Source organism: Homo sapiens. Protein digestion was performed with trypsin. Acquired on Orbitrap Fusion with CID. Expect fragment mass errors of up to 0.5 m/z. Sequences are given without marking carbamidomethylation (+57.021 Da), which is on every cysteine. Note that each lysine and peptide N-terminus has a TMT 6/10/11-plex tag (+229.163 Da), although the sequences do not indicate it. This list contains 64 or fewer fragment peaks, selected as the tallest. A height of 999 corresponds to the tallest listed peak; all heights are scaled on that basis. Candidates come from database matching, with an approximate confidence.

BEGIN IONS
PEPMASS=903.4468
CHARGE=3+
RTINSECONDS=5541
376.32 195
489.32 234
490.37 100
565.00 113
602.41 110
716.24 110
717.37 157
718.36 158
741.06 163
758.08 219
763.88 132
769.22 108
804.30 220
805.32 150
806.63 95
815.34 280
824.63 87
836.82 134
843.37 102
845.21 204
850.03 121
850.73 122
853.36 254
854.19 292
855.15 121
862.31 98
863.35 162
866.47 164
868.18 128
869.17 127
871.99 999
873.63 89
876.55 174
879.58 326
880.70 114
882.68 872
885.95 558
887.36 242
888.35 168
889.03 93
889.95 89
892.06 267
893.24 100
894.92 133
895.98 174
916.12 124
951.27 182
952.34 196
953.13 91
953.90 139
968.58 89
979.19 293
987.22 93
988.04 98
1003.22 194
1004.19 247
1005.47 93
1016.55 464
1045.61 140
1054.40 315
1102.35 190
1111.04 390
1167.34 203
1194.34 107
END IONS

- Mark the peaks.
  * 879.58 = b(14)^2
* 1054.40 = b(17)^2
* 853.36 = y(13)^2
* 489.32 = y(2)
* 804.30 = y(5)
* 845.21 = b(5)
* 1003.22 = b(7)
* 951.27 = y(6)
* 717.37 = y(4)
* 716.24 = b(4)
* 602.41 = y(3)
* 1194.34 = y(8)
* 490.37 = y(2) iso1

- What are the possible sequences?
  YGEHEASPDNGQNEFSDIIK
Certainty: confident

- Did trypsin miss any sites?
  No site was missed.

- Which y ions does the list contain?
  y2, y3, y4, y5, y6, y8 and y13.

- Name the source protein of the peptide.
  Utrophin (UTRN, P46939), residues 4 to 23.

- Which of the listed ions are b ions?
  b4, b5, b7, b14 and b17.